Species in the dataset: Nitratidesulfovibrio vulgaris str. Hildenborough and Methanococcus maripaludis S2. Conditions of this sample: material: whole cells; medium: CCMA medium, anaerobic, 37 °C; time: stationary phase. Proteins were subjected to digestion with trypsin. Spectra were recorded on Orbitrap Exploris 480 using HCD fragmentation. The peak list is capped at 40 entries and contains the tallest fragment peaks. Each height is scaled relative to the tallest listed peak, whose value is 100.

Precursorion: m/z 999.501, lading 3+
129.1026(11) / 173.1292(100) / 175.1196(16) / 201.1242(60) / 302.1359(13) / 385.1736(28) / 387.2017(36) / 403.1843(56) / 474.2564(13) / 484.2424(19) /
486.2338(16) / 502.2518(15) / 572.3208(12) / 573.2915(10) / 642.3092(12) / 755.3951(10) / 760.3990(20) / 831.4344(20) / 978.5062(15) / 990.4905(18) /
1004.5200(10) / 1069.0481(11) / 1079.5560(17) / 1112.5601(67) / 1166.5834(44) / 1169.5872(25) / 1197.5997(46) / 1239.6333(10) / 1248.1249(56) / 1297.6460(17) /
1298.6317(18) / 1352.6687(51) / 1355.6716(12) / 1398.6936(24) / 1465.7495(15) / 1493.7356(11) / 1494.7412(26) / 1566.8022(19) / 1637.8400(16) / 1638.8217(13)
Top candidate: TVSDVTGISEEQLATLWSTFASTGKPDR
Est. probability: 99%
Calculated monoisotopic mass: 2995.4775 Da | Backbone bonds with an ion: 19 of 27 | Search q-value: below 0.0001 | Organism: Nitratidesulfovibrio vulgaris | Observed mass: 2995.481 Da
Fragment matches: 173.1292 (a2), 175.1196 (y1), 201.1242 (b2), 302.1359 (int. VSD), 385.1736 (b4-H2O), 387.2017 (y3), 403.1843 (b4), 474.2564 (a5), 484.2424 (b5-H2O), 502.2518 (b5), 572.3208 (y5), 642.3092 (b7-H2O), 755.3951 (b8-H2O), 760.3990 (y7), 831.4344 (y8), 978.5062 (y9), 1004.5200 (y18^2), 1069.0481 (y19^2), 1079.5560 (y10), 1112.5601 (y20^2), 1166.5834 (y11), 1197.5997 (y22^2), 1239.6333 (y23-NH3^2), 1248.1249 (y23^2), 1352.6687 (y12), 1398.6936 (y26^2), 1465.7495 (y13), 1566.8022 (y14), 1637.8400 (y15)